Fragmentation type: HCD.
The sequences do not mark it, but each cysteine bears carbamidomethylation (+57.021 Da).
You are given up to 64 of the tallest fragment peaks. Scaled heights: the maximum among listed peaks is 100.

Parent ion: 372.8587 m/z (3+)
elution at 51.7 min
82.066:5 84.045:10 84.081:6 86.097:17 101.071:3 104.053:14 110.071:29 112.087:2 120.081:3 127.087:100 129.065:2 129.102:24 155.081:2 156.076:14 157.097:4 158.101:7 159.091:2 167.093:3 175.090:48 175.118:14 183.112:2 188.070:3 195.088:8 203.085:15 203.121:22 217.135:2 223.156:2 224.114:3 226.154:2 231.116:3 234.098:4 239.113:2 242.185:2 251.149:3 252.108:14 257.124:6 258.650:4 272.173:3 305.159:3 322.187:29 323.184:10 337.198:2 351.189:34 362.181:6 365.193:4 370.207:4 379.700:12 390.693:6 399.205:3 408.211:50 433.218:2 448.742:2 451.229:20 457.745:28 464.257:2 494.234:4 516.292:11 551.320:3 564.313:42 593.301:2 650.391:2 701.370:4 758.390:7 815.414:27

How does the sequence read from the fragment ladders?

In neutral form, the 3+ precursor at m/z 372.8587 has a mass of 1115.554 Da.

Beginning at water plus a proton (19.018), read the y ions from the C-terminus:
y1 175.118: +156.100 = R
y2 322.187: +147.069 = F
y3 451.229: +129.042 = E
y4 564.313: +113.084 = L/I
y5 701.370: +137.057 = H
y6 758.390: +57.020 = G
y7 815.414: +57.024 = G
From the final y ion to the full peptide (MH+): 301.15 = a gap (residues unknown)

These singly charged ions give only part of the sequence: <301.15>GGHLEFR. L = Leu or Ile.

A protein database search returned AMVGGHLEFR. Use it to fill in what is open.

- AMV: calculated 301.146, observed 301.15
The peptide's calculated mass is 1115.555 Da.

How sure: 0.99
Annotated peaks: y1 at 175.118, y2 at 322.187, y3 at 451.229, y4 at 564.313, y5 at 701.370, y5++ at 351.189, y6 at 758.390, y6++ at 379.700, y7 at 815.414, y7++ at 408.211, y8++ at 457.745, b2 at 203.085, y2-NH3 at 305.159, y3-H2O at 433.218, y7-H2O++ at 399.205, y8-H2O++ at 448.742, a2 at 175.090, VG-CO internal at 129.102, VG internal at 157.097, GH-CO internal at 167.093, GH internal at 195.088, MV-CO internal at 203.121, HL-CO internal at 223.156, MV internal at 231.116, HL internal at 251.149, GGH internal at 252.108, GGHL internal at 365.193, immonium E-H2O at 84.045, immonium L/I at 86.097, immonium M at 104.053, immonium H at 110.071, immonium R-NH3 at 112.087, immonium F at 120.081